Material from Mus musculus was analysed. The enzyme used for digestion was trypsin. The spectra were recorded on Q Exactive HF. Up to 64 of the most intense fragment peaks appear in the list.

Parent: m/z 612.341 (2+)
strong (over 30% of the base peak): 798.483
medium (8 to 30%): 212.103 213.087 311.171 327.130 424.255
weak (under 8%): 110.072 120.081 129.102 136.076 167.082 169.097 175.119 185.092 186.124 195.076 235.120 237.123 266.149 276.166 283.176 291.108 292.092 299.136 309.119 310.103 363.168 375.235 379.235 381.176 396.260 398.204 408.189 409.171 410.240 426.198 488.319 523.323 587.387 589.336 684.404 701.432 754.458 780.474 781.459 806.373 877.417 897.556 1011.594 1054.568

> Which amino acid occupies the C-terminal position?
Arginine, R.

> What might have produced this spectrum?
DPNVPNVIVTR
Reliability: 99%
Not ruled out: none close

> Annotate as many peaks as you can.
175.119  y1
185.092  a2
195.076  b2-H2O
212.103  int. PN
213.087  b2
276.166  y2
299.136  a3
309.119  b3-H2O
310.103  b3-NH3
311.171  int. PNV
327.130  b3
375.235  y3
398.204  a4
408.189  b4-H2O
409.171  b4-NH3
410.240  int. VPNV
424.255  int. PNVI
426.198  b4
488.319  y4
523.323  int. PNVIV
587.387  y5
684.404  y6-NH3
701.432  y6
780.474  y7-H2O
781.459  y7-NH3
798.483  y7
897.556  y8
1011.594  y9

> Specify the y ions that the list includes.
y1, y2, y3, y4, y5, y6, y7, y8 and y9.